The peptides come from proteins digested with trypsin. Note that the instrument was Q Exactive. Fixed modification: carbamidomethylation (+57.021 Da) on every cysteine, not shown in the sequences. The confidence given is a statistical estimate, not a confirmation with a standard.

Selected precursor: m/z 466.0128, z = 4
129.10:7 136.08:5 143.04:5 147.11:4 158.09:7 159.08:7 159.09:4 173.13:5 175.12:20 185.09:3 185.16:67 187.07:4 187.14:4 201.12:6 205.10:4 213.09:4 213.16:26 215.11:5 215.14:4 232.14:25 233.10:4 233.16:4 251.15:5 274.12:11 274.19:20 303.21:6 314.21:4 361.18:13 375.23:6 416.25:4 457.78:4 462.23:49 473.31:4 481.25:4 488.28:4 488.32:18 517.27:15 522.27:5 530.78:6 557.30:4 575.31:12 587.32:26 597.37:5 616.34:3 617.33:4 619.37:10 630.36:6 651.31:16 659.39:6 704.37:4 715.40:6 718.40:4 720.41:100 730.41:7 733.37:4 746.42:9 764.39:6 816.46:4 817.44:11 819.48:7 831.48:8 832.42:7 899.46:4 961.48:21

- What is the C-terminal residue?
  Arginine, written R.

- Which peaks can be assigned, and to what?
  y1 = 175.12; y2 = 232.14; y3 = 361.18; y4 = 462.23; y5 = 575.31; b2 = 213.16; b5 = 597.37; b7 = 831.48; b7^2 = 416.25; b10^2 = 587.32; y1-17 = 158.09; y2-17 = 215.11; y5-18 = 557.30; y8-18 = 899.46; a2 = 185.16; a3 = 314.21; internal EG-28 = 159.08; internal EG = 187.07; internal LT-28 = 187.14; internal LT = 215.14; internal HI = 251.15

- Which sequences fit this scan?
  LVEVRPHINDLLTEGR, probability 99%
Likely also present: LVTMLISR [z=2] - y3 = 375.23; y4 = 488.32; y6 = 720.41; y7 = 819.48